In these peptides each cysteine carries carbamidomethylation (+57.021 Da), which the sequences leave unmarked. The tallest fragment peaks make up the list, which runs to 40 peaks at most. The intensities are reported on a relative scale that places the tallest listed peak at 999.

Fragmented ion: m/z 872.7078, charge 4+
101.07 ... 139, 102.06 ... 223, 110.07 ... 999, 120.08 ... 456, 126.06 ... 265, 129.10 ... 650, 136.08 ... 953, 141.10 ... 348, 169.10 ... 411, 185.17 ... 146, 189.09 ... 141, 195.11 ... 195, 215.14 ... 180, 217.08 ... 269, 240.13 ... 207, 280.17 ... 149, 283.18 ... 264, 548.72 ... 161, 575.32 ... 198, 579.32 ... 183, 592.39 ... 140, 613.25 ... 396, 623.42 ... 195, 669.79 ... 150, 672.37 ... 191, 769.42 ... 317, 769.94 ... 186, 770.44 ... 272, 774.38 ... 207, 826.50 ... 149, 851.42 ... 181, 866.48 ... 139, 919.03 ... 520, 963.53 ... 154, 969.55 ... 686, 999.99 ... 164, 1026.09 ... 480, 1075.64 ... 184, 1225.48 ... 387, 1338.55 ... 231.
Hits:
#1 SEYKDTDQEELVLTGQISLNHLHVDHLLLK (90%)
Chemical formula: C154H247N41O51 | Calculated monoisotopic mass: 3486.7995 Da | Mass error: +0.8 ppm | Explained intensity: 57% | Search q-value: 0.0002 | Species: Aedes aegypti
Matched peaks: Imm-Q = 101.07; Imm-E = 102.06; Imm-H = 110.07; y1-H2O = 129.10; Imm-Y = 136.08; a2 = 189.09; int. LT = 215.14; b2 = 217.08; b9 2+ = 548.72; b10 2+ = 613.25; y5 = 623.42; b11 2+ = 669.79; y13 2+ = 769.94; y16 2+ = 919.03; y17 2+ = 969.55; y18 2+ = 1026.09; b10 = 1225.48

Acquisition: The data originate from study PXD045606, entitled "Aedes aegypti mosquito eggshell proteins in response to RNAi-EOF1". The material is from Aedes aegypti aegypti. Sample details: material: eggshell from mature ovarian follicles; extract: 6 M guanidine hydrochloride extraction, gel band; time: 4 days after blood meal. Digestion of the proteins employed trypsin. Instrument | Q Exactive Plus.